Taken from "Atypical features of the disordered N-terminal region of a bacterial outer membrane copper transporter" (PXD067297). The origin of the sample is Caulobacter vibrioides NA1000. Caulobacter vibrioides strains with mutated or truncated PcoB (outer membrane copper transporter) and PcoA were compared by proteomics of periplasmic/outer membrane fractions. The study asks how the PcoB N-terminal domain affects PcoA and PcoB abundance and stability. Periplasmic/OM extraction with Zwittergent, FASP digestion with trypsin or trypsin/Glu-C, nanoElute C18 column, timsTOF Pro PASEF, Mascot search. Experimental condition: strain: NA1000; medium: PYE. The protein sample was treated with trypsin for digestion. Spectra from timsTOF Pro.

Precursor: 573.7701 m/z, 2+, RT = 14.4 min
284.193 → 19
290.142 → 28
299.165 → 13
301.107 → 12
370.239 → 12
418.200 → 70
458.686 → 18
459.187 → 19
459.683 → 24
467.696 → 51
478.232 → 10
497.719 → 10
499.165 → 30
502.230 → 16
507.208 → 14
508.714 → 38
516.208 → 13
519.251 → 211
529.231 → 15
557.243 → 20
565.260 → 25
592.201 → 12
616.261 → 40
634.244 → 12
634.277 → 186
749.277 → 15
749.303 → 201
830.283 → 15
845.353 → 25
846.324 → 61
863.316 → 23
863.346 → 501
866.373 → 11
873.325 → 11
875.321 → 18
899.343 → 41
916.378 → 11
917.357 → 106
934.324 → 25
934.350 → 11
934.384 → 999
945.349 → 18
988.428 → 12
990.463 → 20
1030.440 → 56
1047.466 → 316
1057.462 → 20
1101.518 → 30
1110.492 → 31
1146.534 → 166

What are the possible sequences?
VLANDDTQDR (99%)

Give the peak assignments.
y(8) 934.384
y(7) 863.346
y(9) 1047.466
y(4) 519.251
y(6) 749.303
y(5) 634.277
precursor 1146.534
y(8)-NH3 917.357
y(3) 418.200
y(7)-NH3 846.324
y(9)-NH3 1030.440
y(8)²⁺ 467.696
y(5)-H2O 616.261
y(2) 290.142
precursor-NH3²⁺ 565.260
y(8)-NH3²⁺ 459.187
b(3) 284.193
y(8)-H2O²⁺ 458.686
y(4)-NH3 502.230
y(8)-H2O 916.378

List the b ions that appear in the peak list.
b3.

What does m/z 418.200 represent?
The peak at m/z 418.200 is y(3): the last 3 residues (QDR), charge 1+.